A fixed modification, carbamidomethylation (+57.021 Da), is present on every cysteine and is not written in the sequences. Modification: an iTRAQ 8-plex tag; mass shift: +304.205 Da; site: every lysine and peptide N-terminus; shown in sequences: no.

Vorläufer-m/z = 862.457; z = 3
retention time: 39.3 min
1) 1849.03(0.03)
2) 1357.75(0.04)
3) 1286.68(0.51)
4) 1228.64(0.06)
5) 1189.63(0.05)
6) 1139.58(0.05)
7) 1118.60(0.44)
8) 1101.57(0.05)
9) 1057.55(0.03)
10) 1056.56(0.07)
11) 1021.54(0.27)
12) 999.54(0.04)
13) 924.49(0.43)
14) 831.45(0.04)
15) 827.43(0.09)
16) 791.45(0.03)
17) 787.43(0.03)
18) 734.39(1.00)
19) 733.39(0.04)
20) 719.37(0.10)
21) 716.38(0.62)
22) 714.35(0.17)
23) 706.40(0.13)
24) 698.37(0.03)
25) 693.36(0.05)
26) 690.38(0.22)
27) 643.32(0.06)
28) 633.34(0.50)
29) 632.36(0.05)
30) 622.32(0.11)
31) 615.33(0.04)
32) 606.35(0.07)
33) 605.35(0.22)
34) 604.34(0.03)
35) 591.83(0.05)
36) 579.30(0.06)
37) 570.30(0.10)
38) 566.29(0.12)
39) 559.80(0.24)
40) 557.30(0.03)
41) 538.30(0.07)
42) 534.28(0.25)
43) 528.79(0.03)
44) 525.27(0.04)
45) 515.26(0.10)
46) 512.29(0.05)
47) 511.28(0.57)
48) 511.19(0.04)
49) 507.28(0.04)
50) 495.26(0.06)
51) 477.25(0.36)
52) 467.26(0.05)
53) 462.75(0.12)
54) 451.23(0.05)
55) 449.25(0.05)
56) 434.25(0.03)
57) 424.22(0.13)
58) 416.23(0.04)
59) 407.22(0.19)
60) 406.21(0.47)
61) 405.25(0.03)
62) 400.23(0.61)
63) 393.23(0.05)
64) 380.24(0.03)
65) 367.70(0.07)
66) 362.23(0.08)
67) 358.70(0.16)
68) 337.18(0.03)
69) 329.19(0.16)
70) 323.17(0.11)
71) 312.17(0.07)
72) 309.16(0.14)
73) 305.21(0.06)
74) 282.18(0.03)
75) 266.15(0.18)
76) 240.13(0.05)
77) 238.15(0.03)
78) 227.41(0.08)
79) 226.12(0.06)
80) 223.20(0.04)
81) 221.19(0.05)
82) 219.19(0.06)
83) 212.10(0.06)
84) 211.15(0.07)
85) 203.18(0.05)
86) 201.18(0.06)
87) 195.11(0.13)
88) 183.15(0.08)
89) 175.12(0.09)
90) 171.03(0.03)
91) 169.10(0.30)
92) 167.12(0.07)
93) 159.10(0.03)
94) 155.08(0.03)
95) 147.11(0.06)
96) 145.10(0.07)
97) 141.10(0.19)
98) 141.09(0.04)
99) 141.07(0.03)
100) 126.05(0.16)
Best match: GDGVTPPAGTAAPAPPPLAQDAPGR, probability 99%
Chemical formula: C106[13C]7H181N32[15N]O36
Matched intensity: 71%
Explained peaks: 734.39 b5, 716.38 b5-H2O, 400.23 y4, 511.28 y10 2+, 1286.68 y13, 633.34 b4, 1118.60 y11, 924.49 y9, 477.25 b2, 169.10 int PA, 1021.54 y10, 534.28 b3, 559.80 y11 2+, 605.35 a4, 141.10 int PA-CO, 266.15 int PPA, 714.35 y7, 329.19 y3, 195.11 int PP, 424.22 int PPAGT, 462.75 y9 2+, 323.17 int PPAG, 622.32 int PPLAQD, 515.26 y5, 175.12 y1, 827.43 y8, 183.15 int PL-CO, 362.23 b1, 312.17 y3-NH3, 211.15 int PL, 167.12 int PP-CO, 1056.56 b9, 226.12 int PAG, 643.32 y6, 495.26 int PPAGTA, 1228.64 b11, 1189.63 y12, 1101.57 y11-NH3, 1139.58 b10-H2O, 240.13 int AAP, 999.54 b8, 831.45 b6, 525.27 int PLAQD, 1357.75 y14, 615.33 b4-H2O, 337.18 int APAP, 405.25 int PPPL, 155.08 int PG

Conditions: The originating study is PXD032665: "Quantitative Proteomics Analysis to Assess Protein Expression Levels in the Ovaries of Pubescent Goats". Sample source (organism): Capra hircus. Experimental condition: strain: Anhui white goat; material: ovary; itraq mix: prepubertal and pubertal ovaries. Peptides were produced with trypsin as the protease. The experiment used Q Exactive HF as its mass spectrometer.